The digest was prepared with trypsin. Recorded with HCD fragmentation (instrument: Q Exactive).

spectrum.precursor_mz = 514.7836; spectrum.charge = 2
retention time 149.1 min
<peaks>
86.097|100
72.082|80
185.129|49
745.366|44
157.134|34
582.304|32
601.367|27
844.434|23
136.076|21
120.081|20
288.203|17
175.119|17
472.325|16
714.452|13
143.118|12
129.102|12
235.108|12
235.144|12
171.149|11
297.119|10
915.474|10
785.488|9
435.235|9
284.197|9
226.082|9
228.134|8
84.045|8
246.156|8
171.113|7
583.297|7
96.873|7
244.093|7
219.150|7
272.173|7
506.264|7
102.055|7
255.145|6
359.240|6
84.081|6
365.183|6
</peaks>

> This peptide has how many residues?
8 amino acid residues.

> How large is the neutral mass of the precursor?
Result 1027.553 Da; calc: (m/z − 1.00728) × 2.

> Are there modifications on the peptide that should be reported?
No, none.

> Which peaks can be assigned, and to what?
- 175.119: y1 +R
- 272.173: y2 +P
- 435.235: y3 +Y
- 582.304: y4 +F
- 745.366: y5 +Y
- 844.434: y6 +V
- 915.474: y7 +A
- 185.129: b2 +LA
- 284.197: b3 +V
- 255.145: y2-NH3
- 157.134: a2
- 506.264: parent-NH3++
- 143.118: int(AV-CO)
- 171.113: int(AV)
- 72.082: V immonium
- 86.097: L/I immonium
- 120.081: F immonium
- 136.076: Y immonium

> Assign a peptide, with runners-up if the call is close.
LAVYFYPR
Assignment confidence: 0.99
Also possible: none close